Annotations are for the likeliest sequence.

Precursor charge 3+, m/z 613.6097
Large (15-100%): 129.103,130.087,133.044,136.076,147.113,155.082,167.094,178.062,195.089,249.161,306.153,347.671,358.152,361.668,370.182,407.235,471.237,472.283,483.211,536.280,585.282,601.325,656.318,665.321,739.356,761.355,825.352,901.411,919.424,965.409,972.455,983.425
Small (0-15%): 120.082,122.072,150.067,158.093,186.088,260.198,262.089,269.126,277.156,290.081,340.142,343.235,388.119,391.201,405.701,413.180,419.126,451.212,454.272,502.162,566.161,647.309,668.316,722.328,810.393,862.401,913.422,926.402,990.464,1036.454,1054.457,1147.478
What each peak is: y1+ = 147.113, y2+ = 260.198, y3+ = 407.235, y4+ = 536.280, y5+ = 665.321, y6+ = 825.352, y6++ = 413.180, y7+ = 926.402, y8+ = 983.425, y9+ = 1054.457, b2+ = 195.089, b3+ = 358.152, b4+ = 471.237, b5+ = 585.282, b6+ = 656.318, b9+ = 913.422, y1-H2O+ = 129.103, y1-NH3+ = 130.087, y3-CH4SO+ = 343.235, y5-CH4SO+ = 601.325, y5-H2O+ = 647.309, y6-CH4SO+ = 761.355, y7-CH4SO+ = 862.401, y8-CH4SO+ = 919.424, y8-H2O+ = 965.409, y8-H2O++ = 483.211, y9-CH4SO+ = 990.464, y9-H2O+ = 1036.454, b3-H2O+ = 340.142, a2+ = 167.094, NA-CO internal = 158.093, NA internal = 186.088, YL-CO internal = 249.161, TC(cam) internal = 262.089, YL internal = 277.156, C(cam)E internal = 290.081, YLN internal = 391.201, C(cam)EE internal = 419.126, C(cam)EEM(ox) internal = 566.161, imm C(cam) = 133.044, imm Y = 136.076
First choice: GHYLNAT(fo)AGTC(cam)EEM(ox)IK
Est. probability: 0.45
Also possible: GHYLNAT(fo)AGTC(cam)EEM(ox)LK (prob. 0.45)
Neutral mass: 1837.807 Da

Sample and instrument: The sample analysed here came from Arabidopsis thaliana. Proteolytic enzyme: trypsin. Acquisition instrument: Q Exactive.